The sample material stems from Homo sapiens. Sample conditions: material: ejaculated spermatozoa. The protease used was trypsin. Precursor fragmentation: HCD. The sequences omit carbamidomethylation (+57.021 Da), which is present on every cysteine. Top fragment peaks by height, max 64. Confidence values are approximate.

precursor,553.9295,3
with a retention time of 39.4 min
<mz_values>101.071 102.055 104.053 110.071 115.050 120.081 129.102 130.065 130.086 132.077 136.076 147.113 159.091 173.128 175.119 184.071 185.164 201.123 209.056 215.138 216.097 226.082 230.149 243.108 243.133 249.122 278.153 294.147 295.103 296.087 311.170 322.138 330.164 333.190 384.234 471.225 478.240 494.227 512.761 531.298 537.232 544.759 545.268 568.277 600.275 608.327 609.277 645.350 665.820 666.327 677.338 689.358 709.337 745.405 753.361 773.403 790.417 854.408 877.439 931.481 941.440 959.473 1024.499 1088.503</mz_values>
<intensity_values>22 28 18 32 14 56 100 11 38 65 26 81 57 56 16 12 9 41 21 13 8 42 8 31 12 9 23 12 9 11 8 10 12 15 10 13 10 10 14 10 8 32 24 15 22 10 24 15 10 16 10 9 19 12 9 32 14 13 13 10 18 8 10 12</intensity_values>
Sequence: NQSLEFSTMKAEM(+15.99)K
Match confidence: medium, 70%
Close rivals: NQSLEFSTM(+15.99)KAEMK [very low, 25%]
The peaks do not settle the modification site.
Protein match: A-kinase anchor protein 4 (AKAP4, Q5JQC9) | Residues: 462-475
Peak identities (top candidate):
Imm-Q 101.071
Imm-E 102.055
Imm-M 104.053
Imm-F 120.081
y1-H2O 129.102
y1-NH3 130.086
y1 147.113
b2-NH3 226.082
y2-CH4SO 230.149
b2 243.108
y2 294.147
int. SLE 330.164
y8 2+ 471.225
y4 494.227
y9-CH4SO 2+ 512.761
y9 2+ 544.759
y10-H2O 2+ 600.275
y10 2+ 609.277
y11 2+ 665.820
y11 2+ M+1 666.327
y12-CH4SO 2+ 677.338
y6-CH4SO 689.358
y12 2+ 709.337
y6 753.361
y7 854.408
y8-CH4SO 877.439
y8 941.440
y9 1088.503